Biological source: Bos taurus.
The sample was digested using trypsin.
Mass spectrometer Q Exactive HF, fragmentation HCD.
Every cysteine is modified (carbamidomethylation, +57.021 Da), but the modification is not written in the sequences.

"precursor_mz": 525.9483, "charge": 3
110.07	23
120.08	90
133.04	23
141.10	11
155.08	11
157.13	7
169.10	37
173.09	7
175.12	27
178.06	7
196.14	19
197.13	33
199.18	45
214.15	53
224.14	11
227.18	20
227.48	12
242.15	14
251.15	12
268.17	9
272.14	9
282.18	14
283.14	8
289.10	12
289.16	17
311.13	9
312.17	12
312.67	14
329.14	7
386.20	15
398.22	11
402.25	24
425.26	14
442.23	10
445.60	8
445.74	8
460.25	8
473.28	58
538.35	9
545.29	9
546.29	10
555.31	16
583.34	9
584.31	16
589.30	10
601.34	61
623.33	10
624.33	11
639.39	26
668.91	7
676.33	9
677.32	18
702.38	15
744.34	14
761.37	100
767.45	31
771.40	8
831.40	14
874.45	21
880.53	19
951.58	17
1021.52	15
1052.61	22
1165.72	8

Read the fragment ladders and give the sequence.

Precursor m/z 525.9483 at 3+ works out to 1574.823 Da neutral mass.

The y ions, taken from the C-terminus, build up from water plus a proton (19.018):
y1 175.12: +156.10 = R
y2 289.16: +114.04 = N
y3 402.25: +113.09 = L/I
y4 473.28: +71.03 = A
y5 601.34: +128.06 = Q
y6 761.37: +160.03 = C(+57.02)
y7 874.45: +113.08 = L/I
y8 1021.52: +147.07 = F
Delta mass, final y ion to intact peptide (MH+): 554.31 = a stretch of undetermined residues

b series, reading in from the N-terminus, initial value a proton (1.007):
b2 227.18: +226.17 = possibly L/I + L/I
b ion 555.31: +328.13 = a stretch of undetermined residues
b ion 702.38: +147.07 = F

Together the steps give [226.17 Da][328.13 Da]FLCQALNR, with each open stretch written as its mass. Mass does not tell L from I, so L stands for either.

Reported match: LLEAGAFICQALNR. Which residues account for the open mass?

LL weighs 226.168, for the gap of 226.17.
EAGA weighs 328.138, for the gap of 328.13.
Whole peptide: calculated 1574.824 Da, measured 1574.823.

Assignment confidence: 99%
Identified fragments: Imm-F at 120.08; Imm-C(cam) at 133.04; y1 at 175.12; a2 at 199.18; b2 at 227.18; y2-NH3 at 272.14; int. CQ at 289.10; y2 at 289.16; int. EAGA at 329.14; y3 at 402.25; y4 at 473.28; b6 at 555.31; y5-NH3 at 584.31; y5 at 601.34; b7 at 702.38; y6-NH3 at 744.34; y6 at 761.37; y7 at 874.45; y8 at 1021.52